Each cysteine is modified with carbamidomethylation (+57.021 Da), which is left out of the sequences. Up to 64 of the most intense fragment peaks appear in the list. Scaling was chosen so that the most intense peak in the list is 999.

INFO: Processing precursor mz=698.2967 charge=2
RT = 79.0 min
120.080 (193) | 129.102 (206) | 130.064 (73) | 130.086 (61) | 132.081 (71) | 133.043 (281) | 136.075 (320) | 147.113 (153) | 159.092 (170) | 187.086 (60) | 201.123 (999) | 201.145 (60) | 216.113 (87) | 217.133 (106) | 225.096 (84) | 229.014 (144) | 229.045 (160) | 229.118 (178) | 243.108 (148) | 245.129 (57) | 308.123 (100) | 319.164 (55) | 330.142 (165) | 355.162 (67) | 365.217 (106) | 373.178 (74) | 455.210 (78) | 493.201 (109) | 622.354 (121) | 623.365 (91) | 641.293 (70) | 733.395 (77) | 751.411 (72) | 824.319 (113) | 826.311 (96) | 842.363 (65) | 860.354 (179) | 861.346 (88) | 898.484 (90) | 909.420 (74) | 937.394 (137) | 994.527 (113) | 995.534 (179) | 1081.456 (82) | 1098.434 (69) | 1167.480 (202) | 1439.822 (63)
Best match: DISGYYGFYSHS [0.99]
Mods: none | Monoisotopic mass: 1394.5779 Da | Precursor error: +0.7 ppm | Bond coverage: 6 of 11 | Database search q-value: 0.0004 | Source protein: T-box brain protein 1 (TBR1, Q16650) | Position in protein: 671-682 | Observed mass: 1394.579 Da | Residues the ladder does not order: D1-I2, S3-G4, Y6-F8, H11-S12
Peak annotations:
243.108,y_2
330.142,y_3
493.201,y_4
860.354,y_7
1167.480,y_10
229.118,b_2
373.178,b_4
225.096,y_2-H2O
842.363,y_7-H2O
355.162,b_4-H2O
201.123,a_2
308.123,int SGY
120.080,immonium F
136.075,immonium Y
Probable second peptide in the scan: GWGPHCEICPFQGTVAFK [z=3] - y_1 147.113, y_3 365.217, y_6 622.354, b_7 824.319, b_8 937.394

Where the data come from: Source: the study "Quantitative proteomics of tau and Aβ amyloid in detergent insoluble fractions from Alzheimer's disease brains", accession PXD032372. The sample is from Homo sapiens. Cleavage enzyme: trypsin. The measurements used Orbitrap Eclipse as the mass spectrometer and HCD for fragmentation.